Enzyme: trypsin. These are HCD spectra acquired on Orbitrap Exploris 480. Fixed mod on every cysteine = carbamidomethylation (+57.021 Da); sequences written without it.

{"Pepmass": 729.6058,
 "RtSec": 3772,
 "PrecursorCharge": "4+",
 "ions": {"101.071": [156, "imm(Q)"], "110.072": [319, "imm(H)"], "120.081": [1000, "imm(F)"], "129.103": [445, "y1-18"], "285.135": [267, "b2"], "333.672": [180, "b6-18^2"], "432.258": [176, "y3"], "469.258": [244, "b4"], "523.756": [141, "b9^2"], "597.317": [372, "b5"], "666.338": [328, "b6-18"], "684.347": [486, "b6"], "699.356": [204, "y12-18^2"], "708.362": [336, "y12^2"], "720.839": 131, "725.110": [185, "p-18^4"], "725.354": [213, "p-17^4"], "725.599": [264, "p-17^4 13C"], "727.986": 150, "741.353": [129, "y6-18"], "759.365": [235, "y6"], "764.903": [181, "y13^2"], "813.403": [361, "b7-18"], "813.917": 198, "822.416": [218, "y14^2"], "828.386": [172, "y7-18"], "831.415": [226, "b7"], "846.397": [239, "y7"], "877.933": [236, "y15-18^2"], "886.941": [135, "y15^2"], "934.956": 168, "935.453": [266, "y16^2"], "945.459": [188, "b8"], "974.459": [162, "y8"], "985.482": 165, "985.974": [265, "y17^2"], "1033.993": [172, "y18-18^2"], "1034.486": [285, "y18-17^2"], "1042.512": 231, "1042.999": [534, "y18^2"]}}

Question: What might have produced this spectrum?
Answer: HFLAQSFNTN(-17.03)EDIAEKLQSPDDERK, probability 90%

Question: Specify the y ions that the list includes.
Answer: y3, y6, y7, y8, y12, y13, y14, y15, y16, y17 and y18.

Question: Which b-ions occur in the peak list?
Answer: b2, b4, b5, b6, b7, b8 and b9.

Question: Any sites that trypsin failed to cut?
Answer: Yes, 2; the enzyme did not cut after K16 and R24.

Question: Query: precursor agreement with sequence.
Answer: Calculated m/z 729.6006 implies an error of +7.1 ppm.